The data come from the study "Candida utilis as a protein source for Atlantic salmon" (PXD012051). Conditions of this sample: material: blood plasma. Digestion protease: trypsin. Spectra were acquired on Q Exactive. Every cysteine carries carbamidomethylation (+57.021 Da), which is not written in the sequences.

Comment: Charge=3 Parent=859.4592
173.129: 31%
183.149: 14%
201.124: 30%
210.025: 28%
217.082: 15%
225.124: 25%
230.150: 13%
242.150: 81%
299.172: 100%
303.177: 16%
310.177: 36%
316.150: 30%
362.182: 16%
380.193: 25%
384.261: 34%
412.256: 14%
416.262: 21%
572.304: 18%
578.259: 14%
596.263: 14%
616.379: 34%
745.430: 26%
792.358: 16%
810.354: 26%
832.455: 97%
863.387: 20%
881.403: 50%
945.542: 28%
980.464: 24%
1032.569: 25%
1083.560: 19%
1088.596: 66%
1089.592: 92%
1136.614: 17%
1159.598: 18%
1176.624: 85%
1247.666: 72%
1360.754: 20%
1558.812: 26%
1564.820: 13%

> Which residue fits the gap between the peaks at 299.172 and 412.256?
Taking the difference yields 113.084, in agreement with leucine or isoleucine (L/I), residue mass 113.084.

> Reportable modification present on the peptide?
Yes, it is modified: oxidation on M11.

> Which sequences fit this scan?
1. IQGIVDVTKDM(+15.99)IASGSLSETVIQR (prob. 99%)

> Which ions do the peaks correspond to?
{"303.18": "y2", "416.26": "y3", "616.38": "y5", "832.46": "y7", "945.54": "y8", "1032.57": "y9", "1089.59": "y10", "1176.62": "y11", "1247.67": "y12", "1360.75": "y13", "242.15": "b2", "299.17": "b3", "412.26": "b4", "1159.60": "y11-NH3", "1558.81": "y15-CH4SO", "225.12": "b2-NH3", "384.26": "a4", "173.13": "int. VT-CO", "201.12": "int. VT", "217.08": "int. SE", "230.15": "int. TK", "316.15": "int. DVT"}
Probably co-isolated: ELHSEVDAVFSYENHLYMIKDDKVYVYK/4 at m/z 859.42, with y2 310.18, b3 380.19, b8 881.40, b9 980.46, y12 1564.82